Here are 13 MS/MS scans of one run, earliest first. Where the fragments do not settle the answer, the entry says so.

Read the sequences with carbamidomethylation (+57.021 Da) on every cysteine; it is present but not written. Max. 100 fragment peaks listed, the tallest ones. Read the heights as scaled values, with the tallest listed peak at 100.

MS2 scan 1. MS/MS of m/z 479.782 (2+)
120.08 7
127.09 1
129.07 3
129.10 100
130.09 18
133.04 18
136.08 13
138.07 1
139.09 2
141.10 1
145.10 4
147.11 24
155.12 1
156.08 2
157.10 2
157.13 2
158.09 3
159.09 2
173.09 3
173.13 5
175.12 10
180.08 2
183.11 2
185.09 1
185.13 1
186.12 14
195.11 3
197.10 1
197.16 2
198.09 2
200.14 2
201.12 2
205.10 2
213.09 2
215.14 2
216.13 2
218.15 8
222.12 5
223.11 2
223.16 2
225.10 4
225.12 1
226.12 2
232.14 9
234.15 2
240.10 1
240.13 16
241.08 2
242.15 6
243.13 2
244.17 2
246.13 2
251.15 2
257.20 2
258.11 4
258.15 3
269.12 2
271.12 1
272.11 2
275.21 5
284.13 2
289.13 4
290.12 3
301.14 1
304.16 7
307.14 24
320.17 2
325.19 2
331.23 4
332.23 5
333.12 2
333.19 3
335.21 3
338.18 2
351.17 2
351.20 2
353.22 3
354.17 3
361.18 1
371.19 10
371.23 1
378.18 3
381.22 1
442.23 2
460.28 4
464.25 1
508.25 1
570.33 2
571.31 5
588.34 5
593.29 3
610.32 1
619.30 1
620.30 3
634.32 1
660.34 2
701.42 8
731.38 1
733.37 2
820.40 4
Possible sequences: {"EKIQELAK": "95%"}
Peak assignments: y1 = 147.11, y2 = 218.15, y3 = 331.23, y4 = 460.28, y5 = 588.34, y6 = 701.42, b2 = 258.15, b3 = 371.23, y1-H2O = 129.10, y1-NH3 = 130.09, y2-H2O = 200.14, y2-NH3 = 201.12, y5-H2O = 570.33, y5-NH3 = 571.31, b2-H2O = 240.13, b3-H2O = 353.22, b5-H2O = 610.32, IQE internal = 371.19, QELA internal = 442.23

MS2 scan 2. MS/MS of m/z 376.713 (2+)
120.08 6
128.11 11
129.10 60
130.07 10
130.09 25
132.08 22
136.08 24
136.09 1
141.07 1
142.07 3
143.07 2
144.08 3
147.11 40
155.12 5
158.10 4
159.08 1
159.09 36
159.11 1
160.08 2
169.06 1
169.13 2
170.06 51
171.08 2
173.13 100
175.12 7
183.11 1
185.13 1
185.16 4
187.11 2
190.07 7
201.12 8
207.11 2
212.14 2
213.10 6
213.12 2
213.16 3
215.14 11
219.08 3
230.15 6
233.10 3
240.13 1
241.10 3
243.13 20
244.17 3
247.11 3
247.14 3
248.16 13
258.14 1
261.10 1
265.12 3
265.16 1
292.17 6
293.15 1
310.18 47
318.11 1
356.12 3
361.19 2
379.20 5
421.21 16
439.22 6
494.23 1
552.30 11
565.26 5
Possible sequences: no peptide assigned

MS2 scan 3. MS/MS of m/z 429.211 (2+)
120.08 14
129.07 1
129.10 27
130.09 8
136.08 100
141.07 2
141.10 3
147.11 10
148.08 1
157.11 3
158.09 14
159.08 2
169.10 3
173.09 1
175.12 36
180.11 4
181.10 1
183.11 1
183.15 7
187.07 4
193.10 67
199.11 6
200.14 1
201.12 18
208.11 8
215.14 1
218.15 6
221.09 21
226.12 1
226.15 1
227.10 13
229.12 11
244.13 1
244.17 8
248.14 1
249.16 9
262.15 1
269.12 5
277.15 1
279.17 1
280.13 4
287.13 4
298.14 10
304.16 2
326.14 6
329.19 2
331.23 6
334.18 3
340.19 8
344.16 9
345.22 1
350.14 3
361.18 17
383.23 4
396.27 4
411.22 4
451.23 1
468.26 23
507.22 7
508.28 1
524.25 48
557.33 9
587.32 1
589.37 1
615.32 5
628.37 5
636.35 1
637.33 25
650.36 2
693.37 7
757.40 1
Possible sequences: {"GYIYGER": "80%", "none of these": "20%"}
Peak assignments: y1 = 175.12, y2 = 304.16, y3 = 361.18, y4 = 524.25, y5 = 637.33, b2 = 221.09, b3 = 334.18, y1-H2O = 157.11, y1-NH3 = 158.09, y2-NH3 = 287.13, y3-NH3 = 344.16, y4-NH3 = 507.22, a2 = 193.10, GE-CO internal = 159.08, GE internal = 187.07, YI-CO internal = 249.16, YI internal = 277.15, YGE internal = 350.14, immonium Y = 136.08

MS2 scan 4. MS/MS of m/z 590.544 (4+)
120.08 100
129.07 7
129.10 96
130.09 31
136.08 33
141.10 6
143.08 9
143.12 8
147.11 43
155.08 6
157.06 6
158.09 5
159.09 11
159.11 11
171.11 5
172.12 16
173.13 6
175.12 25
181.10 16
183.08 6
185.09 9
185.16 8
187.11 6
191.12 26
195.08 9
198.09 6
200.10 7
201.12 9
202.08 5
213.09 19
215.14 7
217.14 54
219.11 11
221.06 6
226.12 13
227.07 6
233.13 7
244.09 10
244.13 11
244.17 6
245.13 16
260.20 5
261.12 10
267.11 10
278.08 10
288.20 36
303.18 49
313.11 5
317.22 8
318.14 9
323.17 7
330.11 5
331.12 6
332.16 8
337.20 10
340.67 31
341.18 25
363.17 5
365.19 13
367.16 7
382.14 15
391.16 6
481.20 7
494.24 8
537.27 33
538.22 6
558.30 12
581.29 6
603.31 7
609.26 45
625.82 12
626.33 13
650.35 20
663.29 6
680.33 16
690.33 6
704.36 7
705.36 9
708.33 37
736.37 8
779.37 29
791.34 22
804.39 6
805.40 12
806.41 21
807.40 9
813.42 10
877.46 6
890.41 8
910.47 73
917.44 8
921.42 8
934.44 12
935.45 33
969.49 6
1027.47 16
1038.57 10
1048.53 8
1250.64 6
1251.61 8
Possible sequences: not identified

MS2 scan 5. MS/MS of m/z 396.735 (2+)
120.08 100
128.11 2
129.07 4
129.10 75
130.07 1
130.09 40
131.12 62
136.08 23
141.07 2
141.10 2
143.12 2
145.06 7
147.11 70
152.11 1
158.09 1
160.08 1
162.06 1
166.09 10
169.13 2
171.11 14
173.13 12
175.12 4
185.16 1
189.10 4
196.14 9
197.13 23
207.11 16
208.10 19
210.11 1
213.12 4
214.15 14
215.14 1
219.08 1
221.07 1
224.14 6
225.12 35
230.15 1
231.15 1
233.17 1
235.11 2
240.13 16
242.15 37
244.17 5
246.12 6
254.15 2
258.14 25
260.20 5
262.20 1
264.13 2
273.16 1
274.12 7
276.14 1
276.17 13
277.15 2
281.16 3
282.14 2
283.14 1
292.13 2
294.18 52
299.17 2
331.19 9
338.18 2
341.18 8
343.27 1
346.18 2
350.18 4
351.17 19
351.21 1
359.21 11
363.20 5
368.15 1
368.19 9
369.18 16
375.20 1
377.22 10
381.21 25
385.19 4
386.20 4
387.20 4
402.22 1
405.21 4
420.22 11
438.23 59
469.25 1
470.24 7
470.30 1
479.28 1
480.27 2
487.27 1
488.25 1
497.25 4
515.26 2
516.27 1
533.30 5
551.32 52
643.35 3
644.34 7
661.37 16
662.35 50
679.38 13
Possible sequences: {"IQLGSFK": "99%"}
Peak assignments: y1 = 147.11, y2 = 294.18, y3 = 381.21, y4 = 438.23, y5 = 551.32, y6 = 679.38, b2 = 242.15, y1-H2O = 129.10, y1-NH3 = 130.09, y2-H2O = 276.17, y2-NH3 = 277.15, y3-H2O = 363.20, y4-H2O = 420.22, y6-H2O = 661.37, y6-NH3 = 662.35, y6-H2O++ = 331.19, b2-H2O = 224.14, b2-NH3 = 225.12, a2 = 214.15, LG-CO internal = 143.12, GS internal = 145.06, LG internal = 171.11, SF-CO internal = 207.11, SF internal = 235.11, LGS-H2O internal = 240.13, LGS internal = 258.14, GSF-H2O internal = 274.12, GSF internal = 292.13, QLG internal = 299.17, QLGS internal = 386.20, LGSF internal = 405.21, immonium F = 120.08

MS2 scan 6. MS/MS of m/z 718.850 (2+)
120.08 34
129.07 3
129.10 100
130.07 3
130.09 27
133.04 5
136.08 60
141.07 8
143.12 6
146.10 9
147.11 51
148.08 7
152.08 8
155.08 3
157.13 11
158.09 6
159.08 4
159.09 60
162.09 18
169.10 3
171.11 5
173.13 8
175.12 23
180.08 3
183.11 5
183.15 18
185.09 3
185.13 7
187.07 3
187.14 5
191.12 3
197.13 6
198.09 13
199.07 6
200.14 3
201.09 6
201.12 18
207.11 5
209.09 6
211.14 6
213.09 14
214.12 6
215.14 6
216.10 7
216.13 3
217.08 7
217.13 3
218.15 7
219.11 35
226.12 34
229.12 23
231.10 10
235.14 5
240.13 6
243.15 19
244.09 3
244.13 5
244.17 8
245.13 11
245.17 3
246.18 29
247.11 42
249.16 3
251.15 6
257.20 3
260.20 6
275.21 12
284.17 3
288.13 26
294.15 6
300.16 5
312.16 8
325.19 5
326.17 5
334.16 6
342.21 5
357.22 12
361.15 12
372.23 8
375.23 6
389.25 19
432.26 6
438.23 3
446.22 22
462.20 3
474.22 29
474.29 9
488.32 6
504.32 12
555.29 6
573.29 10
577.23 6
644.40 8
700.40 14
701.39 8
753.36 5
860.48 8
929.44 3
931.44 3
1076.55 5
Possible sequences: unknown

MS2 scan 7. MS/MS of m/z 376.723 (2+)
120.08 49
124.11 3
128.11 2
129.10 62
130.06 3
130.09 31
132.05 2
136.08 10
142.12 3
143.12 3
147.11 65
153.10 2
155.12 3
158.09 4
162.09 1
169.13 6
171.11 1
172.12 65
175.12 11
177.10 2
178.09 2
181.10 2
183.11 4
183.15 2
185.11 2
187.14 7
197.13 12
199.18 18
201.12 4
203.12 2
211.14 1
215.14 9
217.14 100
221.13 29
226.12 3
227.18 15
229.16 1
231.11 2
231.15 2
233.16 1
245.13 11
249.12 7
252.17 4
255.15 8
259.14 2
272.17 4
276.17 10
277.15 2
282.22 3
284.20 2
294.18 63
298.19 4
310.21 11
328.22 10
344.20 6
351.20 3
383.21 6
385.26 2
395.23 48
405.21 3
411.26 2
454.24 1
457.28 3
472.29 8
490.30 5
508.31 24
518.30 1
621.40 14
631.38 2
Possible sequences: unassigned

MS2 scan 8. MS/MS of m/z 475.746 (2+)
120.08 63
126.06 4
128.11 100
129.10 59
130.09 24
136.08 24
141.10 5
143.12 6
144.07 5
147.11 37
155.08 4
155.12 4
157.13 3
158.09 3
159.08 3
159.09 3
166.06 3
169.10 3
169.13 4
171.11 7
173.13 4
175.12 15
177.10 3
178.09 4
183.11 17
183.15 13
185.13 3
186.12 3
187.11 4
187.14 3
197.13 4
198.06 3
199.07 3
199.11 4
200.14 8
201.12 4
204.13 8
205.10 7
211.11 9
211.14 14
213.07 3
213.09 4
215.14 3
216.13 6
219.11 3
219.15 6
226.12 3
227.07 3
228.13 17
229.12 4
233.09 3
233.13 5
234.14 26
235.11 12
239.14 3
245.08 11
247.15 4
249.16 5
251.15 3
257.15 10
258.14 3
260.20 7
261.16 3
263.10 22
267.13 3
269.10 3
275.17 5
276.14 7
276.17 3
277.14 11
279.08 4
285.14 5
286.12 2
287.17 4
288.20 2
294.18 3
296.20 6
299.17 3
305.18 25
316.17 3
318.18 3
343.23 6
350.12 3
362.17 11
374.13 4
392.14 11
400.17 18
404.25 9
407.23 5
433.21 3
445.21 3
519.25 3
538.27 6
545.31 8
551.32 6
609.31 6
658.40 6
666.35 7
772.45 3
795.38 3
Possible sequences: unassigned

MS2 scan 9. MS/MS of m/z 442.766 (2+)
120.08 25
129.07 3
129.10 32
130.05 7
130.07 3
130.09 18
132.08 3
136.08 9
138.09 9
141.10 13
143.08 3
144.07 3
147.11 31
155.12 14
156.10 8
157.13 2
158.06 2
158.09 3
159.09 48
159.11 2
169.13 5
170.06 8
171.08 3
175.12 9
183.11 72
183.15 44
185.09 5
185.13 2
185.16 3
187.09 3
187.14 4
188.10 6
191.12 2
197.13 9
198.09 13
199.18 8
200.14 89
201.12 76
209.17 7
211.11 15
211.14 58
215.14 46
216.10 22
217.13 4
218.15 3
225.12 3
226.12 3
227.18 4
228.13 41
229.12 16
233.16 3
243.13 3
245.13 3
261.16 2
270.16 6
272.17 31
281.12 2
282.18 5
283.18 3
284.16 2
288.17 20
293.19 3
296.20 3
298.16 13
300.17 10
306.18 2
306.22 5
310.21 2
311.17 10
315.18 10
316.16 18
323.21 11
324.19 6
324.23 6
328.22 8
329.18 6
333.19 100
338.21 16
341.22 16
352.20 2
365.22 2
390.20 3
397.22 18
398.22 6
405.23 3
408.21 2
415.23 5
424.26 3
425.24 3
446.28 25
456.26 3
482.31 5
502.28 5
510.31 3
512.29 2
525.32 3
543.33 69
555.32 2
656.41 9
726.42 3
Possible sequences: {"EVLPLWK": "80%", "none of these": "20%"}
Peak assignments: y1 = 147.11, y2 = 333.19, y3 = 446.28, y4 = 543.33, y4++ = 272.17, y5 = 656.41, b2 = 229.12, y1-H2O = 129.10, y1-NH3 = 130.09, y2-H2O = 315.18, y2-NH3 = 316.16, y4-H2O = 525.32, b2-H2O = 211.11, b3-H2O = 324.19, a2 = 201.12, VLP internal = 310.21, LPL internal = 324.23, PLW internal = 397.22, immonium W = 159.09

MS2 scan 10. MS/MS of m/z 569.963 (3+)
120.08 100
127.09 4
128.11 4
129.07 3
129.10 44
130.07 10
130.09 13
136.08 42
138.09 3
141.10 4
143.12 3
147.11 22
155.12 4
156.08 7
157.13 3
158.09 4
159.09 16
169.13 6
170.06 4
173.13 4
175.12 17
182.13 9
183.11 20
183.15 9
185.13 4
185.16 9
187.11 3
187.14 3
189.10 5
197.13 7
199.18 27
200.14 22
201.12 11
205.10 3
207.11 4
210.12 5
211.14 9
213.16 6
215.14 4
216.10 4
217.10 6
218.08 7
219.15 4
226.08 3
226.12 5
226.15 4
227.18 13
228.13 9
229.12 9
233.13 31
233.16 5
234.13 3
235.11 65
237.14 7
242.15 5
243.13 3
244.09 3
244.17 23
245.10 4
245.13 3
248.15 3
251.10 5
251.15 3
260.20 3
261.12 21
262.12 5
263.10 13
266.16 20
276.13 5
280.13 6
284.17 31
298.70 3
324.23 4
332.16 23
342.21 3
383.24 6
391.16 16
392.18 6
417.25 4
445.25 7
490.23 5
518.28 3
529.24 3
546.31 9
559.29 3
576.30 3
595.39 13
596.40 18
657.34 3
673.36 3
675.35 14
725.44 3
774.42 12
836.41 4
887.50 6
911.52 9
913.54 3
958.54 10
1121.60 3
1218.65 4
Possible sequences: no reliable match

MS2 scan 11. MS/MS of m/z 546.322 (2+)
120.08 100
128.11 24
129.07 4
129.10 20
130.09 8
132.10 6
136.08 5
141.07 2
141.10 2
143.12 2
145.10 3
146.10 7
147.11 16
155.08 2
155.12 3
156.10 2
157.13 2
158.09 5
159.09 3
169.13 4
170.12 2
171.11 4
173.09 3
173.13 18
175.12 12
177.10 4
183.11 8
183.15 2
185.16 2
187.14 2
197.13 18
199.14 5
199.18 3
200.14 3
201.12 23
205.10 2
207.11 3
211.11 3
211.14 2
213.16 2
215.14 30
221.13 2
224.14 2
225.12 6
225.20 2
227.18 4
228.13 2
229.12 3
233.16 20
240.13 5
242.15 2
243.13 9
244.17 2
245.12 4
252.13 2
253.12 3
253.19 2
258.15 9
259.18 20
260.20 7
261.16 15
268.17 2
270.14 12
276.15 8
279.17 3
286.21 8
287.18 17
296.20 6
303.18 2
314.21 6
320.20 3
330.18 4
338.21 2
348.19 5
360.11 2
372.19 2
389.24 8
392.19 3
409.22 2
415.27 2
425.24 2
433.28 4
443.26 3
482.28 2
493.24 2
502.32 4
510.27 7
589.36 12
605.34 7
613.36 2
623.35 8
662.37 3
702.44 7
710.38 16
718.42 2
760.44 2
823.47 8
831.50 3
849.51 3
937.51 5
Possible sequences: {"ELFLSLLEK": "98%"}
Peak assignments: y1 = 147.11, y2 = 276.15, y3 = 389.24, y4 = 502.32, y5 = 589.36, y6 = 702.44, y7 = 849.51, b2 = 243.13, y1-H2O = 129.10, y1-NH3 = 130.09, y2-H2O = 258.15, y7-H2O = 831.50, b2-H2O = 225.12, b3-H2O = 372.19, a2 = 215.14, LSL-H2O internal = 296.20, LSL internal = 314.21, FLS-H2O internal = 330.18, FLS internal = 348.19, immonium F = 120.08

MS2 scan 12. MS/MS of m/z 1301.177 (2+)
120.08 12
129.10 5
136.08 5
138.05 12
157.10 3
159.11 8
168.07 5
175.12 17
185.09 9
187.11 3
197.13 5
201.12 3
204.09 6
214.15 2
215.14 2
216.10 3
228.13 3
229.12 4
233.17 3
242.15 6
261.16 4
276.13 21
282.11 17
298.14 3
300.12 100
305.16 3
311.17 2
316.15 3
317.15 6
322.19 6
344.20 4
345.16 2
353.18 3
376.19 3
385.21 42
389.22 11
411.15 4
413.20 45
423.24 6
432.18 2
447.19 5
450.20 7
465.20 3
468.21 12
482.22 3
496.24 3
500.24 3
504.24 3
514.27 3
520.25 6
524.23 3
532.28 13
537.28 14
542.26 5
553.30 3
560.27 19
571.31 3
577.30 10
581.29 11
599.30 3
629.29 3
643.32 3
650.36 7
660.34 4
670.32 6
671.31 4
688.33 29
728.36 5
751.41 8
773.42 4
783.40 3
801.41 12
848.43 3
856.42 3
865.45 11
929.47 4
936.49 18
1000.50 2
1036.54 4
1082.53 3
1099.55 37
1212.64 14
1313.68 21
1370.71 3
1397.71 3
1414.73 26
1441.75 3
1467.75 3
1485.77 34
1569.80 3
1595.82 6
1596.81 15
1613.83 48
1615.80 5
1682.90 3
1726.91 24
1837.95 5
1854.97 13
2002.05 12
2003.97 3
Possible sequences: none found

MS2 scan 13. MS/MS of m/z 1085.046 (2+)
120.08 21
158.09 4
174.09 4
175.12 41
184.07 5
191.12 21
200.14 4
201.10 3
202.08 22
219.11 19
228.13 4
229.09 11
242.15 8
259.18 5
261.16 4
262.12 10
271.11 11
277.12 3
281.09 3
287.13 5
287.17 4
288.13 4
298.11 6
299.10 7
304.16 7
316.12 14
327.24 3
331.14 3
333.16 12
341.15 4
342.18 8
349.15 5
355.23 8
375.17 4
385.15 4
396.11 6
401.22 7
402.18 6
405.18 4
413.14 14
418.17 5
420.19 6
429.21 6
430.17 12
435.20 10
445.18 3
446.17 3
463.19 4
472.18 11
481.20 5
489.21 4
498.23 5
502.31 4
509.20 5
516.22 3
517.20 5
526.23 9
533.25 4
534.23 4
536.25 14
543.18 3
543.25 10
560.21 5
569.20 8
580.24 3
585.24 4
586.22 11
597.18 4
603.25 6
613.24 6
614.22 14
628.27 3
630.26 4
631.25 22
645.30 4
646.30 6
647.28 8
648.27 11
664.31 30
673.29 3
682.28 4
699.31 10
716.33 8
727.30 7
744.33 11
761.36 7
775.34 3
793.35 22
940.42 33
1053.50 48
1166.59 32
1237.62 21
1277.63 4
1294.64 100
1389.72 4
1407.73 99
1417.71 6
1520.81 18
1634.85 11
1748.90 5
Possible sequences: none found

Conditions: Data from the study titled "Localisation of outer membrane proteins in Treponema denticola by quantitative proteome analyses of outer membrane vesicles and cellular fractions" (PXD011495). The material is from Treponema denticola ATCC 35405. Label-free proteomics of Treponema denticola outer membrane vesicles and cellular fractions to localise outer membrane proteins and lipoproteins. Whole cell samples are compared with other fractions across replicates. Conditions of this sample: strain: ATCC 35405. Protein cleavage by trypsin. For these measurements the instrument was Q Exactive.